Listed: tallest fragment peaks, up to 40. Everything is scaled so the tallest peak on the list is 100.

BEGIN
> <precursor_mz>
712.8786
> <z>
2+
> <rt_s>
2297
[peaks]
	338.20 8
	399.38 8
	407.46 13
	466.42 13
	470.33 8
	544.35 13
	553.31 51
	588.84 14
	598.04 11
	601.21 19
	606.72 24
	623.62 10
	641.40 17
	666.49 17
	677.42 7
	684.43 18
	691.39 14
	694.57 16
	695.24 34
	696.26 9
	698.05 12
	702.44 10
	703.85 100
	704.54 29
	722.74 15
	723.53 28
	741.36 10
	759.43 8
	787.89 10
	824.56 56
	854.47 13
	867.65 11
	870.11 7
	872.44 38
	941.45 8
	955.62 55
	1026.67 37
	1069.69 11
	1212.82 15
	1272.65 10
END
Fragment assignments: 399.38 -> y3 | 854.47 -> y8 | 941.45 -> y9 | 1026.67 -> b11 | 466.42 -> b5-H2O | 553.31 -> b6-H2O | 666.49 -> b7-H2O or y6-H2O | 684.43 -> y6 or b7 | 723.53 -> b8-H2O or y7-H2O | 741.36 -> y7 or b8 | 703.85 -> parent-H2O²⁺
Best hit: VESAPSLGATLSHR (90%)
Molecular formula: C60H101N19O21; Mass error: +0.5 ppm; Bond coverage: 3 of 13; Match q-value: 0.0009; Protein: Zinc finger protein 831 (Zfp831, A2ADM8); Residues: 255-268; Organism: Mus musculus; Precursor neutral mass: 1423.743 Da; Order not shown by the fragments: V1-P5, L7-L11, S12-R14

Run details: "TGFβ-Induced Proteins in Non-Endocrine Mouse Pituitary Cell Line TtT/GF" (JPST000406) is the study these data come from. The sample was sourced from Mus musculus. Proteins were subjected to digestion with trypsin. Instrument: LTQ Orbitrap. Fragment masses are of low resolution, good to about 0.5 m/z.